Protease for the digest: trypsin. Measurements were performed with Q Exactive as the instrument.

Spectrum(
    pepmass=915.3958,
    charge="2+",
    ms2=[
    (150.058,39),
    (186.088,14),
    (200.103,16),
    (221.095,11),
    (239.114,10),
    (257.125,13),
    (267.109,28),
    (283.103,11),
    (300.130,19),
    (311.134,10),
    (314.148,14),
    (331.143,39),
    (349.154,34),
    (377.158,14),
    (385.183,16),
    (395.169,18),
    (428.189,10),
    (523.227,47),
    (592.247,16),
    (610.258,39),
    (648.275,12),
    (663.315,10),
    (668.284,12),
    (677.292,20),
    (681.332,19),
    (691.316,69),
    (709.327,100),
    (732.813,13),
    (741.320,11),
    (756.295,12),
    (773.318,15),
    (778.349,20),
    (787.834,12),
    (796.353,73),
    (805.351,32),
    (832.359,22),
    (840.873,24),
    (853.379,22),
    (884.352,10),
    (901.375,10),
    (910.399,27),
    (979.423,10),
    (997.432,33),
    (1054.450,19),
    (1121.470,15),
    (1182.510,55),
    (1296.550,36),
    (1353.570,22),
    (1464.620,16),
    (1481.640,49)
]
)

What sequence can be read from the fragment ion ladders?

Precursor m/z = 915.3958, charge = 2+, neutral mass = 1828.777 Da.

y series read C-terminus first; origin at water plus a proton (19.018):
y1 150.058: +131.040 = M
y2 221.095: +71.037 = A
y3 349.154: +128.059 = Q
y? 648.275: +299.121 = a gap that this step does not resolve
y? 1121.470: +473.195 = a gap that this step does not resolve
What remains between the final y ion and the whole peptide (MH+)? 708.31 = a gap that this step does not resolve

In the b series, reading runs from the N-terminus and begins at a proton (1.007):
b2 267.109: +266.102 = possibly E + H
b3 395.169: +128.060 = Q
b4 523.227: +128.058 = Q
b5 610.258: +87.031 = S
b6 709.327: +99.069 = V
b7 796.353: +87.026 = S
b8 853.379: +57.026 = G
b9 910.399: +57.020 = G
b10 997.432: +87.033 = S
b11 1054.450: +57.018 = G
b12 1182.510: +128.060 = Q
b13 1296.550: +114.040 = N
b14 1353.570: +57.020 = G
b15 1481.640: +128.070 = Q
Difference between MH+ less water and the last b ion: 330.13 = a gap that this step does not resolve

These steps get as far as {266.102}QQSVSGGSGQNGQQAM, leaving the gaps open.

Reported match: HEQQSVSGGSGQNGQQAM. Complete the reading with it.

266.102 = HE (calculated 266.102)
Whole peptide: calculated 1828.776 Da, measured 1828.777.

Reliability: very high
Assigned peaks: 709.327: b_6, 796.353: b_7, 691.316: b_6-18, 1182.510: b_12, 1481.640: b_15, 523.227: b_4, 150.058: y_1, 331.143: y_3-18, 610.258: b_5, 1296.550: b_13, 349.154: y_3, 997.432: b_10, 805.351: b_16^2+, 267.109: b_2, 910.399: b_9, 840.873: b_17^2+, 832.359: b_17-17^2+, 853.379: b_8, 1353.570: b_14, 677.292: b_14^2+, 778.349: b_7-18, 300.130: int(GQN), 681.332: a_6, 1054.450: b_11, 395.169: b_3, 200.103: int(QA), 385.183: int(GQQA), 592.247: b_5-18, 1464.620: b_15-17, 1121.470: y_12, 186.088: int(GQ), 314.148: int(GQQ), 377.158: b_3-18, 257.125: int(QQ), 732.813: b_15-17^2+, 648.275: y_6, 668.284: b_14-18^2+, 221.095: y_2, 741.320: b_15^2+, 239.114: a_2, 428.189: int(QNGQ), 979.423: b_10-18